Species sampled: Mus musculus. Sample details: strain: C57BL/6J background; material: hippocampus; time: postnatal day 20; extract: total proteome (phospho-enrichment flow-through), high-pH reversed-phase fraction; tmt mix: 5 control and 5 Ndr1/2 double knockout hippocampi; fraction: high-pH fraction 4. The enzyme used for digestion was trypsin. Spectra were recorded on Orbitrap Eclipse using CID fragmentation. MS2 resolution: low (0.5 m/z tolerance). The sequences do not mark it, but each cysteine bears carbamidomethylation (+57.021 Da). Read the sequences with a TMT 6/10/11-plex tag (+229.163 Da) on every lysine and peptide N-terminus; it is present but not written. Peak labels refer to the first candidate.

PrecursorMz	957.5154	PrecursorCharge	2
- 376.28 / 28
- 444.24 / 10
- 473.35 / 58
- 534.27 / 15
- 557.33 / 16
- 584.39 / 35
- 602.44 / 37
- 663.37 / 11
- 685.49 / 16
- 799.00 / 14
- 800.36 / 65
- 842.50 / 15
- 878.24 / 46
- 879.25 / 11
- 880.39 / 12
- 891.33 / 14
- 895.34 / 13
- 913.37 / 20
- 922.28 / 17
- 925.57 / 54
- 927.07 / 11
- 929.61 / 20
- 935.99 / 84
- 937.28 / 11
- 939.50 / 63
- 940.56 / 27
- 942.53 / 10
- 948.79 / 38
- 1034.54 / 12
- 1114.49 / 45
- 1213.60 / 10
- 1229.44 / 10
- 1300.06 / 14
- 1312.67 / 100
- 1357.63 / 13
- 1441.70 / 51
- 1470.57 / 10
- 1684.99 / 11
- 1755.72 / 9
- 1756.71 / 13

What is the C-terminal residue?
Lysine [K].

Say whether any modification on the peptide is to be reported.
The answer is no.

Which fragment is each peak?
376.28 y1 +K; 473.35 y2 +P; 602.44 y3 +E; 880.39 y5 +YD; 1114.49 y7 +FS; 1357.63 y9 +QD; 444.24 b2 +TL; 557.33 b3 +L; 685.49 b4 +Q; 800.36 b5 +D; 1034.54 b7 +FS; 1312.67 b9 +YD; 1441.70 b10 +E; 584.39 y3-H2O; 929.61 b6-H2O; 948.79 prec-H2O²⁺

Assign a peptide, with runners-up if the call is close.
TLLQDFSYDEPK
Chance of being right: 99%
Lower-ranked matches: none

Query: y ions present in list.
y1, y2, y3, y5, y7 and y9.

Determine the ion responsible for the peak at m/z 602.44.
The peak at m/z 602.44 is assigned to y3, which represents the last 3 residues (EPK), charge 1+.